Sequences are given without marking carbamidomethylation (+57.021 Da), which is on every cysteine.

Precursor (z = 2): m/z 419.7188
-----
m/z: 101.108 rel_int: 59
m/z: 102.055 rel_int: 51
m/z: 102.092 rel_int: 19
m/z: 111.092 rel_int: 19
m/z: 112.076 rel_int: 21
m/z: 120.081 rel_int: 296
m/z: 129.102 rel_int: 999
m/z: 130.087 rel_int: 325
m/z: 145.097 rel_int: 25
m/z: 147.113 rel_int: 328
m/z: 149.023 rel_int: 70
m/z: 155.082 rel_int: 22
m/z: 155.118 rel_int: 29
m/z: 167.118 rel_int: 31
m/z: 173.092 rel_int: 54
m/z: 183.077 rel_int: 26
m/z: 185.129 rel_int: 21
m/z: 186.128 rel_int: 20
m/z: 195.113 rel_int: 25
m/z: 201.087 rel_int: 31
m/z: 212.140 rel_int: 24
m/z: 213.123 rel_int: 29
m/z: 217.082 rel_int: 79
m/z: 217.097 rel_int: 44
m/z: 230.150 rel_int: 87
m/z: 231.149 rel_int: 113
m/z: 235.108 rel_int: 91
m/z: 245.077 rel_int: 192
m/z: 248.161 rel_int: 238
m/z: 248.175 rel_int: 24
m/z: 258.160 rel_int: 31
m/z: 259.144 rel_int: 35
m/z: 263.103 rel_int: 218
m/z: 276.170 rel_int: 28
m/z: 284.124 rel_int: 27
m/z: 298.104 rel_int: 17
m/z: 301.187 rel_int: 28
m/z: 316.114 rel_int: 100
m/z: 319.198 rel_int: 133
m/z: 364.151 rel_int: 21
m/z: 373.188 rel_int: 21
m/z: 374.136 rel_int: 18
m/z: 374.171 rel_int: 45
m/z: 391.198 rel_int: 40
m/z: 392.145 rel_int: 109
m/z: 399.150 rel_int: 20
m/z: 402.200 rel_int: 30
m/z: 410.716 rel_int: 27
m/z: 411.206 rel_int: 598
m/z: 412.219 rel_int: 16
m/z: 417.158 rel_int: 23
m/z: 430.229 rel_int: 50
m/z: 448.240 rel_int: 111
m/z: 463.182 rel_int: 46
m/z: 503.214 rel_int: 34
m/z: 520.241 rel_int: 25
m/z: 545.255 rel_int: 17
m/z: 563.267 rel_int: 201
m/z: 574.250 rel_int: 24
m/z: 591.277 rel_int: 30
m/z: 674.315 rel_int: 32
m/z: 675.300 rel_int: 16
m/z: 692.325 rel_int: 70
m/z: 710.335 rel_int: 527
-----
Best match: KFDEATK 0.99
Calculated monoisotopic mass: 837.4232 Da
Precursor error: -0.2 ppm
Share of listed intensity explained: 90%
Backbone bonds with an ion: 6 of 6
Organism: Brugia malayi
Precursor neutral mass: 837.423 Da
Labelled peaks:
y1-H2O+: 129.102
parent-NH3++: 411.206
y6+: 710.335
y1+: 147.113
y1-NH3+: 130.087
Imm-F: 120.081
y2+: 248.161
internal-FD: 263.103
y5+: 563.267
internal-DE: 245.077
y3+: 319.198
y4+: 448.240
internal-FDE: 392.145
internal-DEA: 316.114
internal-FD-CO: 235.108
y2-H2O+: 230.150
internal-DE-CO: 217.082
b6+: 692.325
a1+: 101.108
internal-AT: 173.092
Imm-E: 102.055
y4-H2O+: 430.229
internal-FDEA: 463.182
b3-NH3+: 374.171
b3+: 391.198
b2-NH3+: 259.144
b4-NH3+: 503.214
b6-H2O+: 674.315
internal-EA: 201.087
b2-H2O+: 258.160
b5+: 591.277
y3-H2O+: 301.187
b2+: 276.170
parent-H2O++: 410.716
internal-EA-H2O: 183.077
internal-AT-CO: 145.097
b4+: 520.241
a2+: 248.175
b5-NH3+: 574.250
internal-AT-H2O: 155.082
b3-H2O+: 373.188
internal-FDE-H2O: 374.136
y5-H2O+: 545.255
internal-DEA-H2O: 298.104
b6-NH3+: 675.300

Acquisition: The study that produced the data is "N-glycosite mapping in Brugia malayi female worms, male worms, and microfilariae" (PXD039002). The sample under study is from Brugia malayi. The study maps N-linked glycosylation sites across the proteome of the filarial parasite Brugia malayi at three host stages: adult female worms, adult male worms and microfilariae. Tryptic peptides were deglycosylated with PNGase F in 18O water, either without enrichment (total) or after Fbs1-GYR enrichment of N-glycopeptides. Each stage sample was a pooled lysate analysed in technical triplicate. Experimental condition: material: whole worms; time: adult male; treatment: PNGase F deglycosylation in 18O water; extract: total tryptic peptides (no enrichment). Peptides were produced with trypsin as the protease. The mass spectrometer used for acquisition was Q Exactive.